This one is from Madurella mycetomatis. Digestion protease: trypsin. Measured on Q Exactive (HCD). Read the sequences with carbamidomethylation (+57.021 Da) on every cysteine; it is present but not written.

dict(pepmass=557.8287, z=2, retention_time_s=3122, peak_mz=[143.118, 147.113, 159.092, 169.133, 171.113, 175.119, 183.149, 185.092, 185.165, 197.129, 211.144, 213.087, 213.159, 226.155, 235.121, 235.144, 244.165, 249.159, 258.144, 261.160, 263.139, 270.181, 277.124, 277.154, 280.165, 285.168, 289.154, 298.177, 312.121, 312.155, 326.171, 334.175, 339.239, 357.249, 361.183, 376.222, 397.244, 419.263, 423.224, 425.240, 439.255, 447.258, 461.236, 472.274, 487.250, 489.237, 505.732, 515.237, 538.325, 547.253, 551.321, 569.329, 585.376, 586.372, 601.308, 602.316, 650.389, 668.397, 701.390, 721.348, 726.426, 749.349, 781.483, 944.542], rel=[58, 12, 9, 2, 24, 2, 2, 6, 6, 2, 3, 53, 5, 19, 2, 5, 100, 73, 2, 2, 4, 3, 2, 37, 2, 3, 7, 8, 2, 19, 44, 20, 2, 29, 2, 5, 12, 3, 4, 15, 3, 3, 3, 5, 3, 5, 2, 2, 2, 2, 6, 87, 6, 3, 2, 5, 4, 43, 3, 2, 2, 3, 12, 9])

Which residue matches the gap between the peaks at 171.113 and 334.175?
With a residue mass of 163.063, tyrosine (Y) matches the gap of 163.062.

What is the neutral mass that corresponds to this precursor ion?
M = (m/z − 1.00728) × 2 = 1113.643 Da.

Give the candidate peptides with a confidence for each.
AVYIVPDLPK
Match confidence: confident

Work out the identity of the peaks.
m/z 147.113: y1
m/z 244.165: y2
m/z 357.249: y3
m/z 472.274: y4
m/z 569.329: y5
m/z 285.168: y5^2
m/z 668.397: y6
m/z 781.483: y7
m/z 944.542: y8
m/z 171.113: b2
m/z 334.175: b3
m/z 447.258: b4
m/z 226.155: y2-18
m/z 339.239: y3-18
m/z 551.321: y5-18
m/z 650.389: y6-18
m/z 143.118: a2
m/z 419.263: a4
m/z 169.133: internal VP-28
m/z 183.149: internal LP-28
m/z 185.092: internal PD-28
m/z 185.165: internal IV-28
m/z 197.129: internal VP
m/z 211.144: internal LP
m/z 213.087: internal PD
m/z 213.159: internal IV
m/z 235.144: internal VY-28
m/z 249.159: internal YI-28
m/z 263.139: internal VY
m/z 277.154: internal YI
m/z 312.155: internal VPD
m/z 326.171: internal PDL
m/z 376.222: internal VYI
m/z 423.224: internal PDLP
m/z 425.240: internal IVPD

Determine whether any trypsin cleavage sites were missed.
No missed sites.

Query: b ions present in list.
b2, b3 and b4.